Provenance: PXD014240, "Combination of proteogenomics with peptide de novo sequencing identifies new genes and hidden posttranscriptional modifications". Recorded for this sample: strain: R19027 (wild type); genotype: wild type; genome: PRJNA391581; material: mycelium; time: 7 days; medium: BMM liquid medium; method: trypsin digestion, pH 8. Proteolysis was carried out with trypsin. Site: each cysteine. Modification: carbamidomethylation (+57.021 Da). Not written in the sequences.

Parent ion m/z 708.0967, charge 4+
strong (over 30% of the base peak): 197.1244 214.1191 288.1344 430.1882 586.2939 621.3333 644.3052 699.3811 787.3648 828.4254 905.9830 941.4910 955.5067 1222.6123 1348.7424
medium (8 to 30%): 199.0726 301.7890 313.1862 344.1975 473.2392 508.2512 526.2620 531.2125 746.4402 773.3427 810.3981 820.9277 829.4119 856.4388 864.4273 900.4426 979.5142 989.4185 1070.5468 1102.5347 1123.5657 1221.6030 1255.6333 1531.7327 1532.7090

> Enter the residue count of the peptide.
24 residues in total.

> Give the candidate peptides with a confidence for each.
1. TWQDIESELPVFEGQELEIRPAEN, probability 0.99

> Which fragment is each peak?
288.1344 [b2] | 344.1975 [int PVF] | 430.1882 [y4] | 473.2392 [int PVFE] | 531.2125 [b4] | 586.2939 [y5] | 644.3052 [b5] | 699.3811 [y6] | 773.3427 [b6] | 810.3981 [y7-H2O] | 828.4254 [y7] | 864.4273 [y15 2+] | 941.4910 [y8] | 989.4185 [b8] | 1070.5468 [y9] | 1255.6333 [y11] | 1531.7327 [y13]

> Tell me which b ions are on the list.
b2, b4, b5, b6 and b8.

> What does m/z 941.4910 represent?
The peak at m/z 941.4910 is y8: the last 8 residues (LEIRPAEN), charge 1+.

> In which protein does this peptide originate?
glycine--tRNA ligase (SMACR_08842, A0A8S8ZGD1), residues 710 to 733.

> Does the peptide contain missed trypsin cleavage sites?
Missed sites: 0.